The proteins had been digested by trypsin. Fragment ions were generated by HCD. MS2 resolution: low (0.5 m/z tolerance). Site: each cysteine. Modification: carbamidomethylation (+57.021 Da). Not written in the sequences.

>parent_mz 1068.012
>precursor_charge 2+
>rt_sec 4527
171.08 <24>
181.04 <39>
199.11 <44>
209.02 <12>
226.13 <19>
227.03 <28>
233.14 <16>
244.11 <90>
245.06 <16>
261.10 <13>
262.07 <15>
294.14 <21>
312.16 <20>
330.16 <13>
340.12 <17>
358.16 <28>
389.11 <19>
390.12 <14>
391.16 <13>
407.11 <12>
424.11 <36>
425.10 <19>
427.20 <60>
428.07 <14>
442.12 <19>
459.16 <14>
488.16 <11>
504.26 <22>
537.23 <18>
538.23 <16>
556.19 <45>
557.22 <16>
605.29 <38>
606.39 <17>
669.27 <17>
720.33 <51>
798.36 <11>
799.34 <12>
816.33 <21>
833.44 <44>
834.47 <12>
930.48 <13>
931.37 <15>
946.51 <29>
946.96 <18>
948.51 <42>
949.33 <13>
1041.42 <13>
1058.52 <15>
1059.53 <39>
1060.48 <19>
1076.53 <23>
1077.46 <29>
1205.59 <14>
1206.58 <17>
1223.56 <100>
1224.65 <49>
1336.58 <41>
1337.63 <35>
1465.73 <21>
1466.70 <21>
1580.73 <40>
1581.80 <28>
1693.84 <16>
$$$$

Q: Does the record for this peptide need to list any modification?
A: No.

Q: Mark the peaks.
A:
262.07	y2+ +DK
504.26	y4+ +NK
605.29	y5+ +T
720.33	y6+ +D
833.44	y7+ +L
948.51	y8+ +D
1076.53	y9+ +Q
1223.56	y10+ +F
1336.58	y11+ +I
1465.73	y12+ +E
1580.73	y13+ +D
1693.84	y14+ +I
946.51	y16++ +PT
244.11	b2+ +DQ
442.12	b4+ +PT
799.34	b7+ +IDE
930.48	y8-H2O+
931.37	y8-NH3+
1058.52	y9-H2O+
1205.59	y10-H2O+
1206.58	y10-NH3+
226.13	b2-H2O+
227.03	b2-NH3+
424.11	b4-H2O+
537.23	b5-H2O+
1041.42	b9-H2O+
606.39	y5+ M+1
834.47	y7+ M+1
949.33	y8+ M+1
1224.65	y10+ M+1
1337.63	y11+ M+1
1466.70	y12+ M+1
1581.80	y13+ M+1

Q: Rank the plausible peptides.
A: DQPTIDEIFQDLDTNKDK, probability 99%

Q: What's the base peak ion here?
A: m/z 1223.56 is due to y10+, that is, the last 10 residues (FQDLDTNKDK), charge 1+.

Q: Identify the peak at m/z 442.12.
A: You are looking at b4+ at m/z 442.12, which corresponds to the first 4 residues (DQPT), charge 1+.

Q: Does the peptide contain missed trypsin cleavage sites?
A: The enzyme failed to cut after K16, giving a count of 1.